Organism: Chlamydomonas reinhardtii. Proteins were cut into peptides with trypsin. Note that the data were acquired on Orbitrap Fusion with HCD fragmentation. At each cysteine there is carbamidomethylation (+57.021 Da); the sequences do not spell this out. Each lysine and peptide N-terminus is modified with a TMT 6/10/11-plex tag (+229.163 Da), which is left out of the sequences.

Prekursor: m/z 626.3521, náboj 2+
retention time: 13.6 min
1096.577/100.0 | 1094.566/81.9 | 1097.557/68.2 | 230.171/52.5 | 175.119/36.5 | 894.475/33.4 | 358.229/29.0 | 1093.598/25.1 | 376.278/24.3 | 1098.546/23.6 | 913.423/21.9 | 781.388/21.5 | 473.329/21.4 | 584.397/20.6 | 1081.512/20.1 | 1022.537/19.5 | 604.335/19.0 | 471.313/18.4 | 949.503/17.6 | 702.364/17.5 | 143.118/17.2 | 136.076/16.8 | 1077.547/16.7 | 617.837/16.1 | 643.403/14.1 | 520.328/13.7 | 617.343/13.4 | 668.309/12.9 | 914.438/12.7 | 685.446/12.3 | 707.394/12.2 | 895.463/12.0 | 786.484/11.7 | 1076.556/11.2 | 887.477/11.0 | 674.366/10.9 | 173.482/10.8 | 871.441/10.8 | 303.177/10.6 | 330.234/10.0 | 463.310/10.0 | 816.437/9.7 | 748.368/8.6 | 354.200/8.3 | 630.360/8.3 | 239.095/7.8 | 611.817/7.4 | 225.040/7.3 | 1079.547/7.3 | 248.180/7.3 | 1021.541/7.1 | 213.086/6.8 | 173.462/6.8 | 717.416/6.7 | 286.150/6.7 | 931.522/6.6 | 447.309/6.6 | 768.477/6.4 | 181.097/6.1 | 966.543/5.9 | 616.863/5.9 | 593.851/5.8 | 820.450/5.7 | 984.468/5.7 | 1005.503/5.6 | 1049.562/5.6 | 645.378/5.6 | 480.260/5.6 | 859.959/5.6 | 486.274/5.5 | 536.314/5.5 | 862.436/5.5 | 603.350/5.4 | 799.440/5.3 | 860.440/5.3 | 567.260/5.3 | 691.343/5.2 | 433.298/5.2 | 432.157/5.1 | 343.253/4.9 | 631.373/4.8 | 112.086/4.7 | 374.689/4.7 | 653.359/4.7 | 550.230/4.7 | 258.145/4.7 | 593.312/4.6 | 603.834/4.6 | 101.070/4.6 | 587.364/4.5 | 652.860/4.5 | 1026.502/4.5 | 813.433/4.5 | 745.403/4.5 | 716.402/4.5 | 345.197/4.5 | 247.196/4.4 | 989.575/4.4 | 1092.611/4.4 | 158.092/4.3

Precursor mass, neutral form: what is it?
The neutral mass is 1250.690 Da, from (m/z − 1.00728) × 2.

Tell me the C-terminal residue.
Arginine (R)

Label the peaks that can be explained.
m/z 175.12: y1
m/z 303.18: y2
m/z 567.26: y4
m/z 668.31: y5
m/z 781.39: y6
m/z 894.48: y7
m/z 358.23: b1
m/z 471.31: b2
m/z 584.40: b3
m/z 685.45: b4
m/z 786.48: b5
m/z 158.09: y1-NH3
m/z 286.15: y2-NH3
m/z 550.23: y4-NH3
m/z 768.48: b5-H2O
m/z 931.52: b6-H2O
m/z 330.23: a1
m/z 617.34: parent-H2O 2+
m/z 617.84: parent-NH3 2+
m/z 101.07: Imm-Q
m/z 112.09: Imm-R-NH3
m/z 230.17: intact tag

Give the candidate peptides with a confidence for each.
QLLTTM[+31.9898]QR
Probability correct: 0.90

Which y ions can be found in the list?
y1, y2, y4, y5, y6 and y7.

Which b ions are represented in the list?
b1, b2, b3, b4 and b5.

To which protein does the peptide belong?
Uncharacterized protein (CHLRE_06g299100v5, A0A2K3DR00), residues 242 to 249.